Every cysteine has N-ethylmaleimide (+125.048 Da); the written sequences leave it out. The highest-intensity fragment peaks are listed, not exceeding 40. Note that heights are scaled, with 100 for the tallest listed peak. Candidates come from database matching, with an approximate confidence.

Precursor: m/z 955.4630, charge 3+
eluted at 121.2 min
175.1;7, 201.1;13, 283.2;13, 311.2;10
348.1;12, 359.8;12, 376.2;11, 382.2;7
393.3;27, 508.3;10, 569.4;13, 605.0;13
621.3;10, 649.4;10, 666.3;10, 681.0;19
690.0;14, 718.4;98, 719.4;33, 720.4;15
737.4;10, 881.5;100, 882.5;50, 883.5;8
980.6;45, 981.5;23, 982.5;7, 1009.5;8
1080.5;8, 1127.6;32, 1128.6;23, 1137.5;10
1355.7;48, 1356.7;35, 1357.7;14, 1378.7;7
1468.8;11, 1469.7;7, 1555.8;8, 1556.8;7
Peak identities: 881.5 -> y_7 or b_9 | 718.4 -> y_6 | 1355.7 -> y_10 | 980.6 -> y_8 | 1356.7 -> y_10 isotope | 719.4 -> y_6 isotope | 1127.6 -> y_9 | 393.3 -> y_3 | 1128.6 -> y_9 isotope | 690.0 -> b_16-H2O++ | 283.2 -> a_2 | 605.0 -> b_14++ | 569.4 -> b_13++ | 359.8 -> y_6++ | 1468.8 -> y_11 | 376.2 -> y_3-NH3 | 311.2 -> b_2 | 649.4 -> b_6-NH3 | 737.4 -> b_7 | 508.3 -> y_4 | 1137.5 -> b_13 | 621.3 -> y_5 | 666.3 -> b_6 | 1009.5 -> b_11 | 1080.5 -> b_12 | 1555.8 -> y_12 | 1378.7 -> b_16-H2O | 175.1 -> y_1 | 1469.7 -> y_11 isotope | 1556.8 -> y_12 isotope | 382.2 -> b_3
Sequences that fit: {"YFAGNLASGGAAGATSLCFVYPLDFAR": 0.99}
Bond coverage: 18 of 26 | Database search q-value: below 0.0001 | Observed mass: 2863.367 Da | Order not fixed by the main ion series: Y1-F2, G4-L6, S8-A11, V20-Y21, F25-A26

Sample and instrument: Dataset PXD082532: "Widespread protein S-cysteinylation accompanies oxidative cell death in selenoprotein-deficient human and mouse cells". The study covers Homo sapiens and Mus musculus. The study asks whether disrupting selenocysteine metabolism upstream of GPX4 drives oxidative cell death, measuring protein S-cysteinylation. PSTK-knockout human HT-1080 cells and Txnrd1-knockout mouse Pfa1 cells were treated with or without buthionine sulfoximine to deplete glutathione, in the presence of liproxstatin-1, and cysteinylated, NEM-capped and unmodified cysteines were quantified in the same run. Sample conditions: extract: in-gel tryptic digest. The digest was prepared with trypsin. The spectra come from Orbitrap Fusion Lumos, and fragmentation was by HCD. Fragment m/z values are accurate only to about 0.5.